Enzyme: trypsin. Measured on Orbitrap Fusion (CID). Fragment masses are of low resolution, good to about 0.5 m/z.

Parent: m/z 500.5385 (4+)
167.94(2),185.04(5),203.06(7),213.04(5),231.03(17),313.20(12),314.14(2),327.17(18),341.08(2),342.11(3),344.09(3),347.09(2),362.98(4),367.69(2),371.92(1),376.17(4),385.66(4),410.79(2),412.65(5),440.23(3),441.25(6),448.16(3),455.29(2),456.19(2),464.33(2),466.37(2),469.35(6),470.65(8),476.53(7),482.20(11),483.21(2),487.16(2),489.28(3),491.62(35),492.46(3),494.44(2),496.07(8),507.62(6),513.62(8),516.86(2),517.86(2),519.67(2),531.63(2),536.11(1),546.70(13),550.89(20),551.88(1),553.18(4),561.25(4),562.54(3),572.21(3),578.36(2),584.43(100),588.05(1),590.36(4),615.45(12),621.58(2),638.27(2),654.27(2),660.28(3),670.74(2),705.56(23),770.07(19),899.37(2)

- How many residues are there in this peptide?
  Length: 15 residues.

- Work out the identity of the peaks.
  376.17  y(1) +K[TMT6plex]
489.28  y(2) +L
469.35  y(6)++
550.89  y(7)++ +Y
615.45  y(8)++ +E
231.03  b(2) +TE
344.09  b(3) +L
572.21  b(5) +VE
385.66  b(7)++ +PT
705.56  y(10)-H2O++
770.07  y(11)-H2O++
584.43  y(13)-H2O+++
213.04  b(2)-H2O
327.17  b(3)-NH3
203.06  a(2)

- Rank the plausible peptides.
  TELVEPTEYLVVHLK[TMT6plex]
Certainty: 99%

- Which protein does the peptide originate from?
  Aminopeptidase N (ANPEP, P15144), residues 153 to 167.

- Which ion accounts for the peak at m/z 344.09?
  The identity of the m/z 344.09 peak is b(3): the first 3 residues (TEL), charge 1+.

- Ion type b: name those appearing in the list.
  b2, b3, b5 and b7.